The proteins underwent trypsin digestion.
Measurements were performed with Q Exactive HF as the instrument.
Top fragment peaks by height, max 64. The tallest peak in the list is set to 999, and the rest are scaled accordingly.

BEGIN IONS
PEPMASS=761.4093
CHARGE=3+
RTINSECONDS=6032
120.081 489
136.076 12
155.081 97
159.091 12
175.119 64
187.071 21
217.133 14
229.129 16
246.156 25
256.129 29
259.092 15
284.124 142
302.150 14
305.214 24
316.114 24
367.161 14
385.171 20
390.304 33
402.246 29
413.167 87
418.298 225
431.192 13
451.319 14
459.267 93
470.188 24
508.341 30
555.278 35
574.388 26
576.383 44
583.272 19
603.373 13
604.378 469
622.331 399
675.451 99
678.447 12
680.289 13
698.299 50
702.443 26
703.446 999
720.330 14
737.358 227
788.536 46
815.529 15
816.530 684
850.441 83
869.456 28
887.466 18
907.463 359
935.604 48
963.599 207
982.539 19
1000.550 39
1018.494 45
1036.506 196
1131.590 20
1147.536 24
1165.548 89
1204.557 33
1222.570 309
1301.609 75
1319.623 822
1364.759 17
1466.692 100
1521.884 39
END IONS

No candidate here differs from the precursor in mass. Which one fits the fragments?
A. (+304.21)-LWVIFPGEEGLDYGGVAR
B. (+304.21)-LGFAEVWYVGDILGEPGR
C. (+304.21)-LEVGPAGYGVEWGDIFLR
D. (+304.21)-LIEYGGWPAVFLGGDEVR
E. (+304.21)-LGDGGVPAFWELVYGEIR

Choice A, (+304.21)-LWVIFPGEEGLDYGGVAR. Match counts for b and y ions: 19 for A, 2 for B, 2 for C, 2 for D and 2 for E.

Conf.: secure, 99%
Peak annotations:
imm. F 120.08
imm. Y 136.08
int(PG) 155.08
imm. W 159.09
y1 175.12
int(GE) 187.07
y2-NH3 229.13
y2 246.16
int(EE) 259.09
int(PGE) 284.12
int(FPG) 302.15
cleaved tag 305.21
int(GEE) 316.11
a1 390.30
y4 402.25
int(PGEE) 413.17
b1 418.30
int(FPGE) 431.19
y5 459.27
int(PGEEG) 470.19
a2 576.38
y11(2+) 583.27
b2 604.38
y6 622.33
a3 675.45
b3 703.45
y7-NH3 720.33
y7 737.36
a4 788.54
b4 816.53
y8 850.44
y9 907.46
a5 935.60
b5 963.60
y10-H2O 1018.49
y10 1036.51
y11-H2O 1147.54
y11 1165.55
y12-H2O 1204.56
y12 1222.57
y13-H2O 1301.61
y13 1319.62
y14 1466.69